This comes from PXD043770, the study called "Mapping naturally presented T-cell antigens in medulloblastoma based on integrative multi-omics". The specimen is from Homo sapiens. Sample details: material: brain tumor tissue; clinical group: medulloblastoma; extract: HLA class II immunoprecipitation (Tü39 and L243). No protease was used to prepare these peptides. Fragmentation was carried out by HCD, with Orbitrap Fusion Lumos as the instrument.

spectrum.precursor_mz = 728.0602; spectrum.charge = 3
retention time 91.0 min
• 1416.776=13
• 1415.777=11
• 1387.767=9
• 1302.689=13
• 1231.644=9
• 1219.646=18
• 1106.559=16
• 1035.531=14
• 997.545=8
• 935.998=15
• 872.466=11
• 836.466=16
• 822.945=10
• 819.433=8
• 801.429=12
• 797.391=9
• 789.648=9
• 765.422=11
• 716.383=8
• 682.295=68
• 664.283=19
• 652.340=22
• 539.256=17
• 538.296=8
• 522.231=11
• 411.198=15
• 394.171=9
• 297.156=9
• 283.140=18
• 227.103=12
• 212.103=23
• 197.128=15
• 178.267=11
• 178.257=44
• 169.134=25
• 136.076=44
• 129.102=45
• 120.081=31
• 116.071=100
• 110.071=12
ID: NPAQQILAYAGFRLTPEPVP (confident, 99%)
Formula: C101H156N26O28; Calculated monoisotopic mass: 2181.1582 Da; Precursor mass error: +0.2 ppm; Intensity explained: 51%; Cleavages seen: 10 of 19; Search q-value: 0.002; From protein: Transmembrane protein 255B (TMEM255B, Q8WV15); Residues: 242-261; Measured neutral mass: 2181.159 Da
Peak annotations:
- 116.071: y1
- 212.103: b2
- 283.140: b3
- 411.198: b4
- 539.256: b5
- 652.340: b6
- 765.422: b7
- 836.466: b8
- 822.945: b15++
- 935.998: b17++
- 197.128: y2-H2O
- 394.171: b4-NH3
- 522.231: b5-NH3
- 819.433: b8-NH3
- 227.103: int PE
- 297.156: int PAQ
- 538.296: int PAQQI
- 120.081: imm. F
- 136.076: imm. Y